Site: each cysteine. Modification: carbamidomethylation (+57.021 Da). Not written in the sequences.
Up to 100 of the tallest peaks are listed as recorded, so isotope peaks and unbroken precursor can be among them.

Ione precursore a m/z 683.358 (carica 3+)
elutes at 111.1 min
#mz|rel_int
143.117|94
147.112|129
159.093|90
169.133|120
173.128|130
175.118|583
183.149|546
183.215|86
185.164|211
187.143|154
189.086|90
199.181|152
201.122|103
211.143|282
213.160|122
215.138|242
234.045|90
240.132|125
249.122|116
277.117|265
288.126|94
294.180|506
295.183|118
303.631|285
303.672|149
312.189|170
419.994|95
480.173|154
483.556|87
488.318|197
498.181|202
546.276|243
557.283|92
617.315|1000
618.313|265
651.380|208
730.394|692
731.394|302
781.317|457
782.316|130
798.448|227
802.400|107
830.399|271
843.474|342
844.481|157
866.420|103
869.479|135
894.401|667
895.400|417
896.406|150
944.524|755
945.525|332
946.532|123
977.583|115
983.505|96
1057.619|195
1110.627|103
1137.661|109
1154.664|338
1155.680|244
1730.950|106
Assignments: 175.118 y(1) | 546.276 y(4) | 617.315 y(5) | 730.394 y(6) | 843.474 y(7) | 944.524 y(8) | 1057.619 y(9) | 1154.664 y(10) | 781.317 b(7) | 894.401 b(8) | 830.399 b(8)-CH4SO | 183.149 int. LP-CO | 187.143 int. IT-CO | 211.143 int. LP | 215.138 int. IT | 294.180 int. PIT-H2O | 312.189 int. PIT | 295.183 int. PIT-H2O iso1 | 618.313 y(5) iso1 | 731.394 y(6) iso1 | 782.316 b(7) iso1 | 844.481 y(7) iso1 | 895.400 b(8) iso1 | 896.406 b(8) iso2 | 945.525 y(8) iso1 | 946.532 y(8) iso2
Candidates, best first:
1) KM[Oxidation]DADGFLPITLIASFHR (99%)
Elemental formula: C93H146N24O26S
Cleavages seen: 9 of 17
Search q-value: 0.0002
Protein match: La-related protein 1 (LARP1, Q6PKG0)
Protein positions: 429-446
Organism: Homo sapiens
Observed mass: 2047.052 Da

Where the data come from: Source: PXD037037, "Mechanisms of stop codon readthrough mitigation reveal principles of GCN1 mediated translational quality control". The study covers Caenorhabditis elegans and Homo sapiens. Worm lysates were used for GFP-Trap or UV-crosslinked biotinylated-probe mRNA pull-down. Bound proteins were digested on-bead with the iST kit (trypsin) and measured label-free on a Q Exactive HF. The peptides result from digestion with trypsin. Which instrument and fragmentation? Q Exactive HF and HCD.